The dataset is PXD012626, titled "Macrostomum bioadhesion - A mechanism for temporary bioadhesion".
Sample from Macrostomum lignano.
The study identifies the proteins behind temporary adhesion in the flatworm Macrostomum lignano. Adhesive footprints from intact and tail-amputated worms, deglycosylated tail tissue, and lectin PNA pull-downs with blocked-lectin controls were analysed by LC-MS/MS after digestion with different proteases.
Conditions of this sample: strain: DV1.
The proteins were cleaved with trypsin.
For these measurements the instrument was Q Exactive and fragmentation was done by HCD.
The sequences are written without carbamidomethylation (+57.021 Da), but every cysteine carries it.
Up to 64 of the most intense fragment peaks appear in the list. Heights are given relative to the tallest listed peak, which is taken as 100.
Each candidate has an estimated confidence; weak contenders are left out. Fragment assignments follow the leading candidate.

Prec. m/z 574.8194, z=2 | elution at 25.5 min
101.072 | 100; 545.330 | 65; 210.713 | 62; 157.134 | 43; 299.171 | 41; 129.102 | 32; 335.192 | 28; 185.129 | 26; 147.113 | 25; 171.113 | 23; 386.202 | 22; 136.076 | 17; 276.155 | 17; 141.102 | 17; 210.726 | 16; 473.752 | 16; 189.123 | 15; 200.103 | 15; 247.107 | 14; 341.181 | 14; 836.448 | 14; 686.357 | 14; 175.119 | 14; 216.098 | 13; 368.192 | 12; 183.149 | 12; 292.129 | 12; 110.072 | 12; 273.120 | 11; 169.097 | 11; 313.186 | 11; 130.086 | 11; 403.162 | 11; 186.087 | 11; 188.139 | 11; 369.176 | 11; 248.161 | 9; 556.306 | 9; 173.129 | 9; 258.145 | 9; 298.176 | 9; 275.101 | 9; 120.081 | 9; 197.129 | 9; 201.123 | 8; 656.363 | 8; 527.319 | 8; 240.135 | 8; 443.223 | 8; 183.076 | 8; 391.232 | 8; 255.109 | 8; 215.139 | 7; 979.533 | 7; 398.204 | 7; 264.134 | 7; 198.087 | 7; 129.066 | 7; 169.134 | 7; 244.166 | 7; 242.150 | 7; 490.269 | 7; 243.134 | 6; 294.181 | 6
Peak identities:
mz,ion
101.072,imm. Q
129.102,y_1-H2O
130.086,y_1-NH3
136.076,imm. Y
147.113,y_1
157.134,a_2
185.129,b_2
248.161,y_2
298.176,internal-PIS
313.186,b_3
335.192,y_3
473.752,y_8-H2O++
527.319,y_5-H2O
545.330,y_5
656.363,y_6-NH3
836.448,y_7
Likeliest peptide: LAQYQPISTK [99%]
Modifications: none; Formula: C52H85N13O16; Theoretical neutral mass: 1147.6237 Da; Matched intensity: 42%; Neutral mass: 1147.624 Da; Order not shown by the fragments: L1-A2, Y4-Q5, P6-I7